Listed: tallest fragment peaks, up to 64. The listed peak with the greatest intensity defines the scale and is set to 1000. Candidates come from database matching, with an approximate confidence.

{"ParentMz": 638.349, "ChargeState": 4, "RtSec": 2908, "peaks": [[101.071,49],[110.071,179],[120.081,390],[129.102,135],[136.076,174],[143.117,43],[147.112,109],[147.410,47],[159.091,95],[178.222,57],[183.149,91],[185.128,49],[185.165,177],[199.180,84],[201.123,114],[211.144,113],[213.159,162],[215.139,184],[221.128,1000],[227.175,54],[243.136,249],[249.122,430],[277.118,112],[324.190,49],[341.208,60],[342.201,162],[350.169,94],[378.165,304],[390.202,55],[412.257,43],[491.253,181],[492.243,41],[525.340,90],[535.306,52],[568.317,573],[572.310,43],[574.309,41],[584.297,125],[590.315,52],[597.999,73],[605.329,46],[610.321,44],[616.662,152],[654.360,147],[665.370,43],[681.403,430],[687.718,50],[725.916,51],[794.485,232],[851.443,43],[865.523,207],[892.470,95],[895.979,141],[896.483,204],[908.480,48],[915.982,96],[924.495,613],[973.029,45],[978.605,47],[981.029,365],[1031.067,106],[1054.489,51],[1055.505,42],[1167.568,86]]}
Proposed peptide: TFELVLGPDQHAYTLALLGNHLK (prob. 0.99)
Modifications: none
Elemental formula: C118H184N30O33
Theoretical neutral mass: 2549.3642 Da
Explained intensity: 82%
Backbone bonds with an ion: 13 of 22
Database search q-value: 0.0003
Measured neutral mass: 2549.367 Da
Peak assignments: y1 147.112 | y5 568.317 | y6 681.403 | y6++ 341.208 | y7 794.485 | y8 865.523 | y9 978.605 | y13++ 725.916 | y16++ 895.979 | y17++ 924.495 | y17+++ 616.662 | y18++ 981.029 | y18+++ 654.360 | b2 249.122 | b3 378.165 | b4 491.253 | b5 590.315 | y1-H2O 129.102 | y17-NH3++ 915.982 | b5-H2O 572.310 | a2 221.128 | a3 350.169 | int. LA 185.128 | int. LV-CO 185.165 | int. LL-CO 199.180 | int. LV 213.159 | int. TL 215.139 | int. LL 227.175 | int. EL 243.136 | int. FE 277.118 | int. ELV-H2O 324.190 | int. ELV 342.201 | int. FEL 390.202 | Q immonium 101.071 | H immonium 110.071 | F immonium 120.081 | Y immonium 136.076 | y16++ 13C 896.483

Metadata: The sample: run type: standard; material: synthetic tryptic peptide pool. The fragmentation method was HCD, and the measurements were made on Orbitrap Fusion ETD. The peptides are synthetic standards.